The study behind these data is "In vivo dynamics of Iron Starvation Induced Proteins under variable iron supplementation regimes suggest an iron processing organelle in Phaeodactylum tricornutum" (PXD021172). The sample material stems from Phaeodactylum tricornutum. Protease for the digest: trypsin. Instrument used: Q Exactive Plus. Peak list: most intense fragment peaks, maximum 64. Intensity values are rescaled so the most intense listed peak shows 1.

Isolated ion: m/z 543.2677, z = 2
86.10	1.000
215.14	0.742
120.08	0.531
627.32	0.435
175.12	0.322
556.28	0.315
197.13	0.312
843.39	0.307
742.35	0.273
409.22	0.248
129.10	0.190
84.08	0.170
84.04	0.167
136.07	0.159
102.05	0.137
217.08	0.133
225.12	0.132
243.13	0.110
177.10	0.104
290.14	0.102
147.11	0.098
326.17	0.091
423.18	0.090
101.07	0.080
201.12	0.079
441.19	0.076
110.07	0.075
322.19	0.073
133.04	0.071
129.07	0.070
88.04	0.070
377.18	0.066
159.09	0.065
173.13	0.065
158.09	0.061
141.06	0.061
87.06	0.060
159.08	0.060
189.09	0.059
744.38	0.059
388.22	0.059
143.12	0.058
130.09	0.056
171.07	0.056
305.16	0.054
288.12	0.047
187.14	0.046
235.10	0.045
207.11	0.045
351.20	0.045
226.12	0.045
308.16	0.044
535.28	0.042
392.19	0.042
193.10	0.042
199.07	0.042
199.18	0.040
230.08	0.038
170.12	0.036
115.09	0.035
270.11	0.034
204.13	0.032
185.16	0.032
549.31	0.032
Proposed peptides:
- ELTDAFSFR (confidence 99%)
Formula: C49H72N12O16 | Precursor error: +1.8 ppm | Backbone bonds with an ion: 7 of 8 | Taxon: Phaeodactylum tricornutum
Labelled peaks: 84.04: E-H2O immonium, 86.10: L/I immonium, 88.04: D immonium, 102.05: a1, 120.08: F immonium, 158.09: y1-NH3, 175.12: y1, 189.09: internal TD-CO, 199.07: internal TD-H2O, 207.11: internal FS-CO, 215.14: a2, 217.08: internal TD, 225.12: b2-H2O, 235.10: internal FS, 243.13: b2, 270.11: internal TDA-H2O, 288.12: internal TDA, 305.16: y2-NH3, 322.19: y2, 326.17: b3-H2O, 392.19: y3-NH3, 409.22: y3, 441.19: b4-H2O, 556.28: y4, 627.32: y5, 742.35: y6, 843.39: y7